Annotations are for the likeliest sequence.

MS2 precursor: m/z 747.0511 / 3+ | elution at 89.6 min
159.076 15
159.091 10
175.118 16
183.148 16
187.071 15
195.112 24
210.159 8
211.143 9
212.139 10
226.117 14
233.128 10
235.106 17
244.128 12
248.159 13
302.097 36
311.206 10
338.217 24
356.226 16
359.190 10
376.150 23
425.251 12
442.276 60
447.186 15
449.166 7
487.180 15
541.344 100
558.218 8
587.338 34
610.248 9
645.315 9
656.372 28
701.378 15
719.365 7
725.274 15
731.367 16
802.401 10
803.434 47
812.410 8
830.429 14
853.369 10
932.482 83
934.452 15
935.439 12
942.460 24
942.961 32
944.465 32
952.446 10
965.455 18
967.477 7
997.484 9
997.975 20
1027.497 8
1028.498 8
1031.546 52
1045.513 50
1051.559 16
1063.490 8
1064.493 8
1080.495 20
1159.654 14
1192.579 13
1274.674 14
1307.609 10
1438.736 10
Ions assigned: int. DA-CO at 159.076, y1 at 175.118, int. DA at 187.071, b2-H2O at 210.159, b2-NH3 at 211.143, int. QP at 226.117, int. AY at 235.106, int. DK at 244.128, b3-H2O at 338.217, b3 at 356.226, int. PYD at 376.150, y4-NH3 at 425.251, y4 at 442.276, int. PYDA at 447.186, y5 at 541.344, int. PYDAY at 610.248, y6 at 656.372, y12 2+ at 719.365, int. PYDAYD at 725.274, b6 at 731.367, b7 at 802.401, y7 at 803.434, y14 2+ at 812.410, y8 at 932.482, y16 2+ at 942.460, y16 2+ M+1 at 942.961, b8 at 965.455, y17-H2O 2+ at 997.484, y17-NH3 2+ at 997.975, y9 at 1031.546, b9 at 1080.495, y10 at 1159.654, y11 at 1274.674
Proposed peptides: {"KVQPYDAYDKVEFDVPIGR": 0.99}
PTMs: none
Formula: C103H155N25O31
Monoisotopic mass: 2238.1321 Da
Intensity explained: 63%
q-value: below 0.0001
Measured neutral mass: 2238.131 Da
Order taken from the database: K1-Q3, P4-Y5, P16-G18

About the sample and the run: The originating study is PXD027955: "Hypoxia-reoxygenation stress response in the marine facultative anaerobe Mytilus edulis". Sample origin: Mytilus edulis. The sample: material: digestive gland mitochondria; extract: phosphoprotein enrichment; treatment: hypoxia-reoxygenation (10 min anoxia, 15 min reoxygenation). Proteins were subjected to digestion with trypsin. Tandem mass spectra were obtained on Q Exactive.